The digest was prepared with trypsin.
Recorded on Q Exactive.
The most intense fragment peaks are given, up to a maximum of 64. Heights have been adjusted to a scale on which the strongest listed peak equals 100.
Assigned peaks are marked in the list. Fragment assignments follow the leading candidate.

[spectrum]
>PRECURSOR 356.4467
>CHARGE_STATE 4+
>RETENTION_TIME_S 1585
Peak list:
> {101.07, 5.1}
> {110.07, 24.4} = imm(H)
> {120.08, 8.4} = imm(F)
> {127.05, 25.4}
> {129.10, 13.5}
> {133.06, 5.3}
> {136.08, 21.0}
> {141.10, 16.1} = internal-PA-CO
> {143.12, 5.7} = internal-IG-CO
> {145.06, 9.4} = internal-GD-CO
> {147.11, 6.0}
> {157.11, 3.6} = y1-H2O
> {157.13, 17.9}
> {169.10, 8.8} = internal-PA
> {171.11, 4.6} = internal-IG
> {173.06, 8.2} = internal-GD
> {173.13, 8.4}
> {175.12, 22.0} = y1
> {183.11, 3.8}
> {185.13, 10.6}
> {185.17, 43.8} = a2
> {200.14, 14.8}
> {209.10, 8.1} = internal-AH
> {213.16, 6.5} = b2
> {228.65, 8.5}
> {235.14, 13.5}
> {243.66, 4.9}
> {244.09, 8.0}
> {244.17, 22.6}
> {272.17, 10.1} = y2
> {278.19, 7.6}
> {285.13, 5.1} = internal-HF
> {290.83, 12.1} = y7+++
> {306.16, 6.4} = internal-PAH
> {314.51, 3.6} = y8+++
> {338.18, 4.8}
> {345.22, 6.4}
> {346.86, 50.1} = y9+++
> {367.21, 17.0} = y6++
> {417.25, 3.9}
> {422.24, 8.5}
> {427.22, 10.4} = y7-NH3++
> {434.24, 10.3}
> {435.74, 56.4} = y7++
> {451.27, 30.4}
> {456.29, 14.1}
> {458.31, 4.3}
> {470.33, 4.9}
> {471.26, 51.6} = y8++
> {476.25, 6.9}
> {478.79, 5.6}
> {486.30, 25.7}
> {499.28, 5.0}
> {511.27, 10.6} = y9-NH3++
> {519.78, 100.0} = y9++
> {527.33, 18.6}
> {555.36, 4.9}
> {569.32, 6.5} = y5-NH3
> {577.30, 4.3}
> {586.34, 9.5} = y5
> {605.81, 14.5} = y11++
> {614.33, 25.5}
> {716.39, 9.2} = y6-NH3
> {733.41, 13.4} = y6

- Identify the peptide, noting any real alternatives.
  VIGDPAHFASRPR
ID confidence: 0.99
Could also be: n/a